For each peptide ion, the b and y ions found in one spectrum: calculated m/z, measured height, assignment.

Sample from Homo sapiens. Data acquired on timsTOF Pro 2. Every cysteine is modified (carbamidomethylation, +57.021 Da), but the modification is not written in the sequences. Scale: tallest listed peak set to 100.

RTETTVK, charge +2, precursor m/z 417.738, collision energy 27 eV
• 246.181:25 y2
• 258.156:25 b2
• 387.199:92 b3
• 448.277:28 y4
• 488.246:80 b4
• 577.319:98 y5
• 589.294:100 b5
• 678.367:46 y6
• 688.362:24 b6

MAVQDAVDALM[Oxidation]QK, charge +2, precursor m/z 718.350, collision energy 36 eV
• 203.085:46 b2
• 302.153:67 b3
• 422.207:73 y3
• 430.212:59 b4
• 535.291:24 y4
• 545.239:45 b5
• 606.328:45 y5
• 616.276:26 b6
• 715.344:12 b7
• 721.355:100 y6
• 820.423:89 y7
• 891.460:37 y8
• 1006.487:49 y9
• 1134.546:24 y10
• 1233.614:37 y11

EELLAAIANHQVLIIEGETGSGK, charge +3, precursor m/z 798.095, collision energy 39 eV
• 259.092:100 b2
• 348.188:26 y4
• 372.177:82 b3
• 439.217:32 y9(2+)
• 449.235:60 y5
• 485.261:12 b4
• 495.759:31 y10(2+)
• 556.298:64 b5
• 578.278:54 y6
• 595.812:83 b11(2+)
• 627.335:32 b6
• 635.299:47 y7
• 645.346:74 b12(2+)
• 701.888:42 b13(2+)
• 734.394:83 y14(2+)
• 758.430:29 b14(2+)
• 764.342:51 y8
• 791.415:50 y15(2+)
• 811.456:43 b8
• 826.934:57 y16(2+)
• 877.426:44 y9
• 883.476:43 y17(2+)
• 918.994:61 y18(2+)
• 925.499:46 b9
• 954.513:91 y19(2+)
• 990.510:12 y10
• 1011.055:53 y20(2+)
• 1067.597:28 y21(2+)
• 1103.594:12 y11
• 1289.685:23 b12

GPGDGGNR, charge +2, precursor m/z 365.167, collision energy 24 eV
• 327.130:16 b4
• 346.183:16 y3
• 384.151:17 b5
• 403.205:100 y4
• 518.232:40 y5
• 555.216:15 b7
• 575.253:75 y6

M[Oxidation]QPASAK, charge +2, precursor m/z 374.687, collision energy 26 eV
• 218.150:48 y2
• 276.101:46 b2
• 305.182:100 y3
• 376.219:79 y4
• 473.272:84 y5

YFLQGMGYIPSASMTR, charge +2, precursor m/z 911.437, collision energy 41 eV
• 276.167:11 y2
• 311.139:46 b2
• 407.207:14 y3
• 424.223:14 b3
• 494.239:3 y4
• 552.282:29 b4
• 565.276:10 y5
• 609.303:12 b5
• 652.308:3 y6
• 740.344:22 b6
• 749.361:100 y7
• 797.365:6 b7
• 862.445:37 y8
• 960.428:21 b8
• 1025.508:12 y9
• 1073.512:10 b9
• 1082.530:18 y10
• 1213.570:6 y11
• 1270.592:6 y12

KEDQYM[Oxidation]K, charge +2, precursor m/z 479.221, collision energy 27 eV
• 373.172:61 b3
• 457.212:64 y3
• 501.230:17 b4
• 585.270:38 y4
• 664.294:61 b5
• 700.297:99 y5
• 829.340:100 y6

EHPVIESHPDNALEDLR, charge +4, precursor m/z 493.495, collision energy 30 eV
• 267.109:72 b2
• 288.203:100 y2
• 323.182:69 y5(2+)
• 353.182:25 b6(2+)
• 364.162:30 b3
• 403.230:53 y3
• 463.230:36 b4
• 465.227:59 b8(2+)
• 513.754:16 b9(2+)
• 532.273:74 y4
• 571.267:27 b10(2+)
• 576.314:15 b5
• 628.289:15 b11(2+)
• 645.357:17 y5
• 663.807:22 b12(2+)
• 705.357:32 b6
• 716.394:20 y6
• 754.871:14 y13(2+)
• 792.389:31 b7
• 830.437:6 y7
• 929.448:6 b8
• 945.464:14 y8
• 1026.500:7 b9

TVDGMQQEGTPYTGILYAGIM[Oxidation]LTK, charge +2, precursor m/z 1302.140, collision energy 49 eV
• 361.245:47 y3
• 508.280:37 y4
• 621.364:37 y5
• 632.271:33 b6
• 678.385:100 y6
• 749.423:33 y7
• 760.329:63 b7
• 889.372:16 b8
• 912.486:34 y8
• 946.393:80 b9
• 1025.570:54 y9
• 1047.441:57 b10
• 1307.557:16 b12